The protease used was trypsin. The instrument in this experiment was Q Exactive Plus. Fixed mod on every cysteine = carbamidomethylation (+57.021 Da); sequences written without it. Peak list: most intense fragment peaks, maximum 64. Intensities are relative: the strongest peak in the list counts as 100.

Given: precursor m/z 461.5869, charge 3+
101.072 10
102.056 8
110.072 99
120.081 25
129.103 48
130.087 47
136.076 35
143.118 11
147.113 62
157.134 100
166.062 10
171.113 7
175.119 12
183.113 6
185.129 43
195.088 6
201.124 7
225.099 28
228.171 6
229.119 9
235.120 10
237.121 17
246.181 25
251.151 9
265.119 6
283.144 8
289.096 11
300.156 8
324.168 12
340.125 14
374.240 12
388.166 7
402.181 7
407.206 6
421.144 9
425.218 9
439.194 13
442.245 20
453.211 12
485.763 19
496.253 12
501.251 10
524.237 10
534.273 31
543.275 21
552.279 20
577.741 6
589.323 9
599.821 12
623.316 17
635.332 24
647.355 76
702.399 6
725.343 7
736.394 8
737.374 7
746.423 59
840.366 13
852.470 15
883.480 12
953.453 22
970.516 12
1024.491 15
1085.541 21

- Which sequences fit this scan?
  IAIDSHVLCGAVK (confidence 99%)

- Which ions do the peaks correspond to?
  110.072,imm H
129.103,y1-18
130.087,y1-17
143.118,int. AV-28
147.113,y1
157.134,a2
171.113,int. AV
185.129,b2
201.124,int. ID-28
225.099,int. SH
228.171,y2-18
229.119,int. ID
246.181,y2
289.096,int. CGA
300.156,int. AID
324.168,int. SHV
340.125,int. DSH
374.240,y4
388.166,int. CGAV
402.181,int. LCGA
439.194,int. DSHV
442.245,y8^2+
453.211,int. IDSH
485.763,y9^2+
496.253,b9-18^2+
534.273,y5
543.275,y10^2+
599.821,y11^2+
635.332,y12^2+
647.355,y6
736.394,b7
746.423,y7
883.480,y8
970.516,y9
1085.541,y10

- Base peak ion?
  The signal at m/z 157.134 is annotated a2: the first 2 residues (IA), charge 1+, minus CO.

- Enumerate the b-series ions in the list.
  b2 and b7.

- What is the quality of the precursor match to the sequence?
  Error +0.1 ppm vs. calculated m/z 461.5869.

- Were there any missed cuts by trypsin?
  None were missed.